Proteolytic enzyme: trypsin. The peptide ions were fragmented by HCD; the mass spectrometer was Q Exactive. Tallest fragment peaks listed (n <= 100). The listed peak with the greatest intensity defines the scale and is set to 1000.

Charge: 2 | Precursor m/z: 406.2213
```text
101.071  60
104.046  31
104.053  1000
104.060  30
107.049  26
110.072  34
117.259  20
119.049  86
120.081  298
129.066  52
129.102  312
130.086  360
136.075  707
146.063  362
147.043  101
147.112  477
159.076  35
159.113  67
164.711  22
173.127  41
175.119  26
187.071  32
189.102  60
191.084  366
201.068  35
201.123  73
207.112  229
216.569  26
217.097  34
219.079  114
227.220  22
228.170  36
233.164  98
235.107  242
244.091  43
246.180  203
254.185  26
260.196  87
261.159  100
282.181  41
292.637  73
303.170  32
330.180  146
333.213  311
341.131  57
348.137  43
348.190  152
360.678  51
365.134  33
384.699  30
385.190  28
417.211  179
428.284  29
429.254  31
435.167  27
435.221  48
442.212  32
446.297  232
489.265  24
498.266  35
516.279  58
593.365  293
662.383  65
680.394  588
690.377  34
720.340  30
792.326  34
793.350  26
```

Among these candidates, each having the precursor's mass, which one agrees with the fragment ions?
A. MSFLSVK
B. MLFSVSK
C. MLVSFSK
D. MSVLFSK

A, i.e. MSFLSVK. The b and y ions that match come to 7 for A, 3 for B, 2 for C and 4 for D.

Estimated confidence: 99%
Interpreted peaks: y1 = 147.112; y2 = 246.180; y3 = 333.213; y4 = 446.297; y5 = 593.365; y6 = 680.394; b2 = 219.079; y1-H2O = 129.102; y1-NH3 = 130.086; y2-H2O = 228.170; y4-H2O = 428.284; y6-H2O = 662.383; b2-H2O = 201.068; b3-H2O = 348.137; a2 = 191.084; int. LS-CO = 173.127; int. LS = 201.123; int. SF-CO = 207.112; int. SF-H2O = 217.097; int. FL-CO = 233.164; int. SF = 235.107; int. FL = 261.159; int. SFL-H2O = 330.180; int. SFL = 348.190; int. SFLS = 435.221; Imm-M = 104.053; Imm-F = 120.081